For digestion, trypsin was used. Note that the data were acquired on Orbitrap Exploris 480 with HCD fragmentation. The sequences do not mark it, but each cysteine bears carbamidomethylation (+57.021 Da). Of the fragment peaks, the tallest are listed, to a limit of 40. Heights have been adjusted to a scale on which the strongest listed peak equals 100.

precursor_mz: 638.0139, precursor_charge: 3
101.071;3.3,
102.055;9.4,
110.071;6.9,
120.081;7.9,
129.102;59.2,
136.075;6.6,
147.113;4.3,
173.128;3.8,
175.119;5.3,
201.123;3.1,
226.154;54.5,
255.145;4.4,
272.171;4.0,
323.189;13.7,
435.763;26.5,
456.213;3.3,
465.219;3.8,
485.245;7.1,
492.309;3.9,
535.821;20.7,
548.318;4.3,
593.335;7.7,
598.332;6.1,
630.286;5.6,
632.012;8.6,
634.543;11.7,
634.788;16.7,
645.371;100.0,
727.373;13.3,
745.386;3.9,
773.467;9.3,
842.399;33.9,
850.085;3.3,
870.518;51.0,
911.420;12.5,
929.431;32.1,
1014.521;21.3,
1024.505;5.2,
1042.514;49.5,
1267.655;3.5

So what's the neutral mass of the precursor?
Applying (m/z − 1.00728) × 3 yields 1911.020 Da.

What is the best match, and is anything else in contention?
{"VRNDLEN(+0.98)SLPKPYLPR": "secure"}

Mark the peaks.
175.12 (y1) | 272.17 (y2) | 548.32 (y4) | 645.37 (y5) | 323.19 (y5^2+) | 773.47 (y6) | 870.52 (y7) | 435.76 (y7^2+) | 492.31 (y8^2+) | 535.82 (y9^2+) | 593.34 (y10^2+) | 485.25 (b4) | 598.33 (b5) | 727.37 (b6) | 842.40 (b7) | 929.43 (b8) | 465.22 (b8^2+) | 1042.51 (b9) | 1267.66 (b11) | 255.15 (y2-NH3) | 120.08 (b2-NH3^2+) | 911.42 (b8-H2O) | 456.21 (b8-H2O^2+) | 1024.51 (b9-H2O) | 1014.52 (a9) | 632.01 (p-H2O^3+) | 173.13 (int(SL-CO)) | 201.12 (int(SL)) | 226.15 (int(PK)) | 102.06 (E immonium) | 136.08 (Y immonium)